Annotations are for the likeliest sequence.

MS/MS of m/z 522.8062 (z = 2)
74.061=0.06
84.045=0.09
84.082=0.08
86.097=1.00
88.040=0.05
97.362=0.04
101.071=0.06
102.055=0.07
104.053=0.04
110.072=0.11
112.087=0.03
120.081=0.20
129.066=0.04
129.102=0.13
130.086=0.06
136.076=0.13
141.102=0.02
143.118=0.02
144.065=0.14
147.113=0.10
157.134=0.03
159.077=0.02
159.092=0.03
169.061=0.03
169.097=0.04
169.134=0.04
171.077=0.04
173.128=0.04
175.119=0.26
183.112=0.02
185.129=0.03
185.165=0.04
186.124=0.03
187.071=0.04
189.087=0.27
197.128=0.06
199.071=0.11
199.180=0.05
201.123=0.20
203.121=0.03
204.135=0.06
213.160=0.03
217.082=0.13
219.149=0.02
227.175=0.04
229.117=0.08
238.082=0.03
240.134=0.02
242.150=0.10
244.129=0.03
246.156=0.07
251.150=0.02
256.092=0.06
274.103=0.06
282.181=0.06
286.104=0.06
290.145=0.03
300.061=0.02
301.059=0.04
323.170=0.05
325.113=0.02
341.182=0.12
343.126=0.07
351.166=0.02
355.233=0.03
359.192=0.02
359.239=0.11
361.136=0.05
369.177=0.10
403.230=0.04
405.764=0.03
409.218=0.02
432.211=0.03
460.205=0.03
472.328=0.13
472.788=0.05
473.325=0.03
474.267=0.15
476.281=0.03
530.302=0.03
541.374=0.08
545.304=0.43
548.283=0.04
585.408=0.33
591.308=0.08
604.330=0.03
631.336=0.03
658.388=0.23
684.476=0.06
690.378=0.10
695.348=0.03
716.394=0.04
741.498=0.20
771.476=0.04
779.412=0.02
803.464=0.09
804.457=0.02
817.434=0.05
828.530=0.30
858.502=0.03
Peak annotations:
T immonium	74.061
L/I immonium	86.097
a(1)	88.040
R-NH3 immonium	112.087
y(1)	175.119
a(2)	189.087
b(2)-H2O	199.071
b(2)	217.082
int(SGV)	244.129
y(2)	246.156
b(3)-H2O	286.104
b(4)-H2O	343.126
y(3)	359.239
b(4)	361.136
y(8)-H2O^2	405.764
a(5)	432.211
b(5)	460.205
y(4)	472.328
y(5)	585.408
y(6)	684.476
y(7)	741.498
y(8)	828.530
Leading candidate: DTSGVLLLAR
Confidence: 99%
Molecular formula: C45H81N13O15
Precursor mass error: +0.3 ppm
Share of listed intensity explained: 41%
Backbone bonds with an ion: 8 of 9
Source protein: Pseudouridine synthase (Pden_0790, A1B058)
Taxon: Paracoccus denitrificans
Neutral mass: 1043.598 Da
Order taken from the database: D1-T2
Likely interfering peptide: EGSLLAAIDR, charge 2, m/z 522.79; its peaks: b(2) 187.071, b(3) 274.103, y(2) 290.145, y(3) 403.230, y(4) 474.267, y(5) 545.304, y(6) 658.388, y(7) 771.476, y(8) 858.502

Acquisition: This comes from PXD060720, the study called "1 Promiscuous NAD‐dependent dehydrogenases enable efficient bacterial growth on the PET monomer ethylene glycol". Organism(s): Paracoccus denitrificans SD1. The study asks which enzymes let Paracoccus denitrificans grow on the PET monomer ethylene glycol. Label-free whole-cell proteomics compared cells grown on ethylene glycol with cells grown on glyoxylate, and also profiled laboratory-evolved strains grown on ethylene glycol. Experimental condition: material: cells. Enzyme: trypsin. Which instrument and fragmentation? Orbitrap Exploris 480 and HCD.